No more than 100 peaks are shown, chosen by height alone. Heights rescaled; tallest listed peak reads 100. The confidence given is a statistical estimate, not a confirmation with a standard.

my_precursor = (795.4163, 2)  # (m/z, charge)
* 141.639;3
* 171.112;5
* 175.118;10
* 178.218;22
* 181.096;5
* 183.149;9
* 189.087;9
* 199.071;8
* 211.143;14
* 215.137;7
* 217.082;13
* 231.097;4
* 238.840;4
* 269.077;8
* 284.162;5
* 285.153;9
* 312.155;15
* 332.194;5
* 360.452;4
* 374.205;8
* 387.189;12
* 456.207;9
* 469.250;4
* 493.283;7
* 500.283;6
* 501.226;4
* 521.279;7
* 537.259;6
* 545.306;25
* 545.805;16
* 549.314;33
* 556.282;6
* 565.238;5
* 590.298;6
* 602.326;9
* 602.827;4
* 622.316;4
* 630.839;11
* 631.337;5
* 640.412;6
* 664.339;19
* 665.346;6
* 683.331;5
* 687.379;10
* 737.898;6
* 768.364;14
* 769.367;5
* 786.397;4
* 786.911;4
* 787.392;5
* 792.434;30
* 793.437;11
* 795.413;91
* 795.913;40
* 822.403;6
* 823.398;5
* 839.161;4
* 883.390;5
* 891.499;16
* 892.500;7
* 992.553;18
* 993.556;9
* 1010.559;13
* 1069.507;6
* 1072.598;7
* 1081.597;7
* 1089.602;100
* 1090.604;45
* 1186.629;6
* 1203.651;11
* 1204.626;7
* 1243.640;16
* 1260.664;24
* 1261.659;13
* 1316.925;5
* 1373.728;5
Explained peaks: y1+ (175.12); y4+ (549.31); y5+ (664.34); y6+ (792.43); y7+ (891.50); y8+ (992.55); y9+ (1089.60); y9++ (545.31); y10+ (1203.65); y10++ (602.33); y11+ (1260.66); y11++ (630.84); y12++ (687.38); y13++ (737.90); b2+ (217.08); b4+ (387.19); b5+ (501.23); y10-NH3+ (1186.63); y11-NH3+ (1243.64); y11-NH3++ (622.32); b2-H2O+ (199.07); b3-H2O+ (312.16); a2+ (189.09); prec-NH3++ (786.91); prec++ (795.41); internal LG (171.11); internal TL (215.14); internal LGN (285.15); y9++ 13C (545.81); y10++ 13C (602.83); y11++ 13C (631.34); y5+ 13C (665.35); y6+ 13C (793.44); prec++ 13C (795.91); y7+ 13C (892.50); y8+ 13C (993.56); y9+ 13C (1090.60); y11+ 13C (1261.66)
Call: DTLGNPTVKDFLNR (99%)
Mods: none | Molecular formula: C69H112N20O23 | Theoretical neutral mass: 1588.8209 Da | Error: -1.8 ppm | Share of listed intensity explained: 73% | Bond coverage: 11 of 13 | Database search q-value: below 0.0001 | Protein: Retinal-specific phospholipid-transporting ATPase ABCA4 (ABCA4, P78363) | Taxon: Homo sapiens | Measured neutral mass: 1588.818 Da

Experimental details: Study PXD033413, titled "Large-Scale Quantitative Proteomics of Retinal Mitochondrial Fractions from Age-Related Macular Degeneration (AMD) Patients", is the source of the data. Biological source: Homo sapiens. Sample conditions: material: retinal pigment epithelium, organelle-enriched fraction; clinical group: early AMD (Minnesota Grading System stage 2). Cleaved with trypsin. Acquired on Orbitrap Fusion Lumos.